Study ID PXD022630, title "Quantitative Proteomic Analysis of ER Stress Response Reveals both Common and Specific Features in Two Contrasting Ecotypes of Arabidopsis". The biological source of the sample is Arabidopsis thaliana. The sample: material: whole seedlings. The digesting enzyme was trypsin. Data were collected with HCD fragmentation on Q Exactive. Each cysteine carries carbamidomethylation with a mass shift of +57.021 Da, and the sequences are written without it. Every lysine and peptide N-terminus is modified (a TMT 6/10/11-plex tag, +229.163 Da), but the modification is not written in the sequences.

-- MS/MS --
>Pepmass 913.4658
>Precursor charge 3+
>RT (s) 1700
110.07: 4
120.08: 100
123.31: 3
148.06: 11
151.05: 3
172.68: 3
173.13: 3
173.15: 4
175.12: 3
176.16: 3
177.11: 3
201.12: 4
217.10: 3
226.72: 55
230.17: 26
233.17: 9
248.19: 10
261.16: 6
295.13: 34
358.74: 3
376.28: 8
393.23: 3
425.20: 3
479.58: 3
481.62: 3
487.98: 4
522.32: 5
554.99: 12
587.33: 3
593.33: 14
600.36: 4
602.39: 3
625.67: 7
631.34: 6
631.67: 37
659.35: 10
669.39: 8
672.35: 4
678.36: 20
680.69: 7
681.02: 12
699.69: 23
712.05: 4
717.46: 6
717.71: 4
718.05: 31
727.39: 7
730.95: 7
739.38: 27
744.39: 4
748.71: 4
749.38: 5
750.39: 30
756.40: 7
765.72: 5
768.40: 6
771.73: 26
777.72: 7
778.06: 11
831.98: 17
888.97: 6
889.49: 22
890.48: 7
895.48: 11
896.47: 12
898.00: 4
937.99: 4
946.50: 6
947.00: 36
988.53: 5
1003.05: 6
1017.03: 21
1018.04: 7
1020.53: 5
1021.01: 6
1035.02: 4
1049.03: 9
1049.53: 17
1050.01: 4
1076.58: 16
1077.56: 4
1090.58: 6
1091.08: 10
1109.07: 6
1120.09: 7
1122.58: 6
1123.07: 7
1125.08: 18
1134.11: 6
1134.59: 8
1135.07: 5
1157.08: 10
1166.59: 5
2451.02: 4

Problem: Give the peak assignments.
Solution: 120.08 -> Imm-F; 148.06 -> y1; 230.17 -> whole tag; 295.13 -> y2; 358.74 -> b2(2+); 730.95 -> b6(2+); 831.98 -> b8(2+); 889.49 -> b9(2+); 937.99 -> b10-H2O(2+); 947.00 -> b10(2+); 1020.53 -> b11(2+); 1049.03 -> b12(2+); 1049.53 -> b12(2+) 13C; 1122.58 -> b13(2+); 1123.07 -> b13(2+) 13C; 1157.08 -> b14-H2O(2+)

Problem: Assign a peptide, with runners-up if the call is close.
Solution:
  KEEKEESDDDM(ox)GFSLFE (0.99)

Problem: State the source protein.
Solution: Large ribosomal subunit protein P2z (RPP2A, P51407), residues 99 to 115 (other genes whose proteins hold it: 10).

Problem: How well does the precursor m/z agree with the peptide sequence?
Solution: Calculated m/z: 913.4489; error: +18.5 ppm.

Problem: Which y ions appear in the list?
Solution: y1 and y2.

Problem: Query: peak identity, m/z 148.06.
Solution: You are looking at y1 at m/z 148.06, which corresponds to the last residue (E), charge 1+.